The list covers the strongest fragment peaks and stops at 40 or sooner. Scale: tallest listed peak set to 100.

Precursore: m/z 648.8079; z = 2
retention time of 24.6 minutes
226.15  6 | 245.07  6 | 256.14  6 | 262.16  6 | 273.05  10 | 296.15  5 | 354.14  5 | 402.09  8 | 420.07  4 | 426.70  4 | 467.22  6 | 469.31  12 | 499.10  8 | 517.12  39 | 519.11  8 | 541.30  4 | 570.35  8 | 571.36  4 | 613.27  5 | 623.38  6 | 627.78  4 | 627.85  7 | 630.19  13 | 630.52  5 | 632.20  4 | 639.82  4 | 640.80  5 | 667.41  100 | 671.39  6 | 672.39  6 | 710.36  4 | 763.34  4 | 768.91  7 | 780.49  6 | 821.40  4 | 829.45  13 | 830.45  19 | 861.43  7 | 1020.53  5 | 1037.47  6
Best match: C[Pyro-carbamidomethyl]EEDLPTPKPK 40%
Neutral mass: 1295.601 Da
Assignments: 667.41 -> y6, 517.12 -> b4, 630.19 -> b5, 469.31 -> y4, 273.05 -> b2, 499.10 -> b4-H2O, 570.35 -> y5, 402.09 -> b3, 226.15 -> y2-H2O, 780.49 -> y7

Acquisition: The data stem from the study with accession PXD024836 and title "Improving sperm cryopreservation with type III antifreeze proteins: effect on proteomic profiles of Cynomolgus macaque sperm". Experimental condition: organism: Macaca fascicularis; material: sperm. The enzyme used for digestion was trypsin. MS instrument: timsTOF Pro.